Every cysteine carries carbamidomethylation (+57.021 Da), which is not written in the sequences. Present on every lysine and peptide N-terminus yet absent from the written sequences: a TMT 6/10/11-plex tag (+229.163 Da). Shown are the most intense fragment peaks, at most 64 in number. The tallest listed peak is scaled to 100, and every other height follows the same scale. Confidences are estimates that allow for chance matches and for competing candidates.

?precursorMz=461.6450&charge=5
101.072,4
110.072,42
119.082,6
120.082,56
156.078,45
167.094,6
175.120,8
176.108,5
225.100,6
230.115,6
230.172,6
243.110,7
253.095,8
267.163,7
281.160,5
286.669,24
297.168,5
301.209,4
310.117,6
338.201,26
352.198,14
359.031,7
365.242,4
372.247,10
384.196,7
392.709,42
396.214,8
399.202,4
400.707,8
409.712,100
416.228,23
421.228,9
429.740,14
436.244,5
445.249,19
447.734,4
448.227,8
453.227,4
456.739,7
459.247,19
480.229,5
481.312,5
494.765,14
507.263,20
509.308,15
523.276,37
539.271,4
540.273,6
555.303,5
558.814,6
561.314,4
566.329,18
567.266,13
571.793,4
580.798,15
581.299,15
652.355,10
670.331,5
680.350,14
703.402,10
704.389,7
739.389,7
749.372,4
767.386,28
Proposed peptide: AAHGHDVAGVFTQPDRPSGR
How sure: 99%
Competing matches: n/a
Molecular formula: C96[13C]4H155N32[15N]O30
Precursor error: +7.1 ppm
Intensity explained: 69%
Explained peaks:
ion	m/z
b6++	409.712
immonium F	120.082
y7++	392.709
immonium H	110.072
b9++	523.276
y7-NH3+	767.386
y5++	286.669
y4+	416.228
y9++	507.263
b7++	459.247
b4+	566.329
y10++ M+1	581.299
y10++	580.798
b3+	509.308
b8++	494.765
b5++	352.198
b2+	372.247
b6-H2O++	400.707
y8-NH3++	448.227
int HD	253.095
y1+	175.120
y8++	456.739
y7-NH3++	384.196
int HD-CO	225.100
whole tag	230.172
int GHD	310.117
int TQ	230.115
a3+	481.312
y6-NH3+	670.331
y5-NH3+	555.303
y4-NH3+	399.202
b1+	301.209
y8-H2O++	447.734
immonium Q	101.072
y10-H2O++	571.793

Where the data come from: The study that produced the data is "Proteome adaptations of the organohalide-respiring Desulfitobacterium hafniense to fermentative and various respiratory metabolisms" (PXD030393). In terms of species, the sample is from Desulfitobacterium hafniense DCB-2. Experimental condition: strain: DCB-2; material: cells; extract: OFF-Gel peptide fraction; fraction: 10. Enzyme used for proteolysis: trypsin. Spectra from Orbitrap Fusion Lumos, fragmentation method HCD.